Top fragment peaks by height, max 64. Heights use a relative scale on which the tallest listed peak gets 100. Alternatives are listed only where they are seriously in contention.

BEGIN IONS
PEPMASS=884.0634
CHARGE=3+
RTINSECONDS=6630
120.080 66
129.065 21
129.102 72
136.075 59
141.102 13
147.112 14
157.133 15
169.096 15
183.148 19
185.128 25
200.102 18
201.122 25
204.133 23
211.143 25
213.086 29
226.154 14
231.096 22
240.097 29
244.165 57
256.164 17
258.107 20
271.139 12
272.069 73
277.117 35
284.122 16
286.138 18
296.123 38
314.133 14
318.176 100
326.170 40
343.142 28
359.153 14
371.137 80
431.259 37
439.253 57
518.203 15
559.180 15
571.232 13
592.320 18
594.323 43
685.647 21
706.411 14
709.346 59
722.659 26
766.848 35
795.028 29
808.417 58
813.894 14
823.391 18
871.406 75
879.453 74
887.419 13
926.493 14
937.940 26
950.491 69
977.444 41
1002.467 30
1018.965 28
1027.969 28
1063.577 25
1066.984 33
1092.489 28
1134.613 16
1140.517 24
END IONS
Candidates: {"C(+57.02)Q(-17.03)VFEETQIGGERYNFFTGC(+57.02)PK": "moderate"}
Neutral mass: 2649.168 Da
Fragment ions: 120.080 -> F immonium | 129.102 -> y1-H2O | 136.075 -> Y immonium | 147.112 -> y1 | 226.154 -> y2-H2O | 244.165 -> y2 | 272.069 -> b2 | 343.142 -> a3 | 359.153 -> ETQ internal | 371.137 -> b3 | 518.203 -> b4 | 766.848 -> y13++ | 823.391 -> y14++ | 887.419 -> y15++ | 937.940 -> y16++ | 1002.467 -> y17++ | 1066.984 -> y18++ | 1140.517 -> y19++

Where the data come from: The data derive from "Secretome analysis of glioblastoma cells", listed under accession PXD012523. The origin of the sample is Homo sapiens. The sample: strain: LN308 glioblastoma cell line; material: conditioned medium (secretome); medium: serum-free DMEM; extract: ethanol-precipitated proteins, tryptic digest. Proteolysis was carried out with trypsin. The measurements used Q Exactive as the mass spectrometer and HCD for fragmentation.